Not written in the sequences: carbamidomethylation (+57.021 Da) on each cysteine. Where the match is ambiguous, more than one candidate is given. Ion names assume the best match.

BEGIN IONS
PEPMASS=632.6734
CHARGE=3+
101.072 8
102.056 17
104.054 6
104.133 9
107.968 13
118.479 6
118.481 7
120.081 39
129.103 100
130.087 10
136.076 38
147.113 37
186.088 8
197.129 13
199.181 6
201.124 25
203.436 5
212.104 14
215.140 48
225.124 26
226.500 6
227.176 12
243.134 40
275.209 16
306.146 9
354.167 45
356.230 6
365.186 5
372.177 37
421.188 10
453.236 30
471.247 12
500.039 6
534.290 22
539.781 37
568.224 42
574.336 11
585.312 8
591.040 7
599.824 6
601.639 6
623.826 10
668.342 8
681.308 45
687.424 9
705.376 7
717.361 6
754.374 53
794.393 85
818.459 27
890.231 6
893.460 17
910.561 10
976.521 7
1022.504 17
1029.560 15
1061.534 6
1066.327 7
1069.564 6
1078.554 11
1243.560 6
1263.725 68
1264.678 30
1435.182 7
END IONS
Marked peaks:
  147.11 y1 +K
  275.21 y2 +K
  534.29 y5 +GSN(+0.98)
  754.37 y7 +GY
  1078.55 y10 +PNI
  539.78 y10 2+
  574.34 b5
  687.42 b6 +L
  818.46 b7 +M
  1029.56 b9 +PN
  129.10 y1-H2O
  130.09 y1-NH3
  1061.53 y10-NH3
  101.07 imm(Q)
  104.05 imm(M)
  120.08 imm(F)
  136.08 imm(Y)
Sequence: FKGQILMPNIGYGSN(+0.98)KK
Chance of being right: 0.95
Other possibilities: none
Mods: deamidation on N15
Monoisotopic mass: 1894.9975 Da
Precursor mass error: +0.5 ppm
Share of listed intensity explained: 35%
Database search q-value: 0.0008
Protein match: Large ribosomal subunit protein eL32 (Rpl32, P62911)
Organism: Mus musculus
Residues whose order the peaks leave open: F1-I5, P8-N9, G11-Y12, G13-N15

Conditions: The biological material was derived from Mus musculus. Proteolytic enzyme: trypsin. Instrument = Q Exactive HF. Multiply charged fragments may be listed at their singly charged m/z, since the data were charge-deconvoluted.